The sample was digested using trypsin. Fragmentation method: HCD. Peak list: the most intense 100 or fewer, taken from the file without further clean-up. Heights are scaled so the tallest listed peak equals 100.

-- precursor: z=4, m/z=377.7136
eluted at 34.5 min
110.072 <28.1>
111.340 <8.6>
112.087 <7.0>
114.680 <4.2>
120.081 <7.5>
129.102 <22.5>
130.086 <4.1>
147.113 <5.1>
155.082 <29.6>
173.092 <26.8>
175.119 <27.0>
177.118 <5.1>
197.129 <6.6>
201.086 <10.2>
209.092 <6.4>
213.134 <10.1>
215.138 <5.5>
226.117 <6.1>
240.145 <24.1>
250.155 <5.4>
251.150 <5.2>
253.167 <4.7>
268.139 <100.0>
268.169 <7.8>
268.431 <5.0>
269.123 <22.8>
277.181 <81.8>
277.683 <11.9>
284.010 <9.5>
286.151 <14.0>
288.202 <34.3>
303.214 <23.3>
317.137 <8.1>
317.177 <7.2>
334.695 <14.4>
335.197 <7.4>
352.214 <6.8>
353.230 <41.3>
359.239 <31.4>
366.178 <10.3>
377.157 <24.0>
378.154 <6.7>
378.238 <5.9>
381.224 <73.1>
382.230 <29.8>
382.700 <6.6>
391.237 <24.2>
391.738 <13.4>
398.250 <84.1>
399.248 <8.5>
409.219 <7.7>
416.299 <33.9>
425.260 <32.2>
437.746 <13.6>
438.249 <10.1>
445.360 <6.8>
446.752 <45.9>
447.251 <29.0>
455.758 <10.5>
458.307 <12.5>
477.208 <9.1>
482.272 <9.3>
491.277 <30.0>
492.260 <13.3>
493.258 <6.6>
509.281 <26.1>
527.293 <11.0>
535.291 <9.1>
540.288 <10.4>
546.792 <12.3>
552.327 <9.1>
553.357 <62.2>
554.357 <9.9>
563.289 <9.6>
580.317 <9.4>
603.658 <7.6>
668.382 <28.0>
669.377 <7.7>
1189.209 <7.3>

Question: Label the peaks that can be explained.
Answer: 147.113 y1, 303.214 y2, 416.299 y3, 553.357 y4, 277.181 y4^2+, 668.382 y5, 334.695 y5^2+, 391.237 y6^2+, 455.758 y7^2+, 491.277 y8^2+, 286.151 b2, 527.293 b4, 129.102 y1-H2O, 130.086 y1-NH3, 446.752 y7-H2O^2+, 482.272 y8-H2O^2+, 546.792 y9-NH3^2+, 268.139 b2-H2O, 269.123 b2-NH3, 381.224 b3-H2O, 509.281 b4-H2O, 580.317 b5-H2O, 173.092 internal AE-CO, 201.086 internal AE, 251.150 internal HL, 366.178 internal LDH, 398.250 internal RLQ, 110.072 immonium H, 112.087 immonium R-NH3, 277.683 y4^2+ isotope, 335.197 y5^2+ isotope, 382.230 b3-H2O isotope, 391.738 y6^2+ isotope, 447.251 y7-H2O^2+ isotope, 554.357 y4 isotope

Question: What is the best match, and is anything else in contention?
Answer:
  ERLQAELDHLRK (0.99)

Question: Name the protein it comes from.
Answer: Genetic suppressor element 1 (GSE1, Q14687), residues 1187 to 1198.

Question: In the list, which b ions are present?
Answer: b2 and b4.